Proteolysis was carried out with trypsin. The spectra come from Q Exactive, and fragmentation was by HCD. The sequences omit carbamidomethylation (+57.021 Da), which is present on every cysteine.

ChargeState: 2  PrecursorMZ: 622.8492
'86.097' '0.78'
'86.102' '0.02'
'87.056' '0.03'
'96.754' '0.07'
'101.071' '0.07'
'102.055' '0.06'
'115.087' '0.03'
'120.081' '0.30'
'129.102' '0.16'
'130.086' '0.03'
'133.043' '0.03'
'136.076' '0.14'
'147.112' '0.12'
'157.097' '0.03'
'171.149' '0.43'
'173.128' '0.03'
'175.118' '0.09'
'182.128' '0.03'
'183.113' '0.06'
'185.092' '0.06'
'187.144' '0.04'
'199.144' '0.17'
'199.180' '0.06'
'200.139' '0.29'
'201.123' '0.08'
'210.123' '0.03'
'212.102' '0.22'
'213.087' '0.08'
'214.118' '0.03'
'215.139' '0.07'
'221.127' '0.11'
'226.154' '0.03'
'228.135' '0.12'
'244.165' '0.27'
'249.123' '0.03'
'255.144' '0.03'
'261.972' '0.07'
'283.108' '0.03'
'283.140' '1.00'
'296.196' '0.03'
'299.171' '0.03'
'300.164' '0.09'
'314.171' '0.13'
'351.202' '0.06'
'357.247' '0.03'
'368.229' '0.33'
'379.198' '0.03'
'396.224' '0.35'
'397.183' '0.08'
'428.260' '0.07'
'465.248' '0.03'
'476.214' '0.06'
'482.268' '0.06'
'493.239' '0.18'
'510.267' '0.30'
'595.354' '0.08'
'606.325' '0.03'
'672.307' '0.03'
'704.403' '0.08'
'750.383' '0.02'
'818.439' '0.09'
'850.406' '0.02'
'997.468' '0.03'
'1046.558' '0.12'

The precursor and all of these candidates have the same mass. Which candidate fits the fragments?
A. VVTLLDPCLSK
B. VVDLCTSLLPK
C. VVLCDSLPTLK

It's B: VVDLCTSLLPK. Number of matched b and y ions: 3 for A, 7 for B and 3 for C.

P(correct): 99%
Fragment annotation: 86.10 immonium L/I | 171.15 a2 | 244.17 y2 | 199.14 b2 | 129.10 y1-H2O | 314.17 b3 | 1046.56 y9 | 147.11 y1 | 818.44 y7 | 133.04 immonium C(cam) | 130.09 y1-NH3 | 226.15 y2-H2O | 357.25 y3